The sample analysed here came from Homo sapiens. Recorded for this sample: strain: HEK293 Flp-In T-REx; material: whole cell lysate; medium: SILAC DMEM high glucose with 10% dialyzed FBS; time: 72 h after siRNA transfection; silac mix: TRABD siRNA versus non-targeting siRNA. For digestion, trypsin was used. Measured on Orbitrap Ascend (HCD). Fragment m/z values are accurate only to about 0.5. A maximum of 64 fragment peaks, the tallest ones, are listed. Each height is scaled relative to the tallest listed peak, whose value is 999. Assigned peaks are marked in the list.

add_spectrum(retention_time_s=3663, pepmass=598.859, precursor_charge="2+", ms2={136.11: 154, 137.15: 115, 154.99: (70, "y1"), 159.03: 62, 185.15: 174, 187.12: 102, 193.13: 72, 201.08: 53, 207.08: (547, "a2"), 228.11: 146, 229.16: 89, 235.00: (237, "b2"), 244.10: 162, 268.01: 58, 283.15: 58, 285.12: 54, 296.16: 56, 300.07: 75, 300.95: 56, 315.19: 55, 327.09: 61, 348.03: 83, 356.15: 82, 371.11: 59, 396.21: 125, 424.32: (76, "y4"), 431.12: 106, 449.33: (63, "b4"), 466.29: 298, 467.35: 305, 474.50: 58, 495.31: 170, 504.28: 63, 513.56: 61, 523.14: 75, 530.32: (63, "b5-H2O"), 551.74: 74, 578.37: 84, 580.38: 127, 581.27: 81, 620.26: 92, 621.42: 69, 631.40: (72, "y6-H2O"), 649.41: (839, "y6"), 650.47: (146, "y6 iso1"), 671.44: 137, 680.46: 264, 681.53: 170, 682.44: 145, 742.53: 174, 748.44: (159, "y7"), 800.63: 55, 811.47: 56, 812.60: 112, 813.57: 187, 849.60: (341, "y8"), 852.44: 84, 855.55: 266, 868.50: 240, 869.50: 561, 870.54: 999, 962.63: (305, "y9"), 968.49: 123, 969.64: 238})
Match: SFLTVPQGLVK(+8) (near certain)
Modified residues: a heavy SILAC label on K11
Molecular formula: C50[13C]6H93N11[15N]2O15
Matched intensity: 28%
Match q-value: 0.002
Protein match: Glomulin (GLMN, Q92990)
Location: 360-370
Taxon: Homo sapiens
Residues the ladder does not order: S1-F2, P6-Q7, G8-V10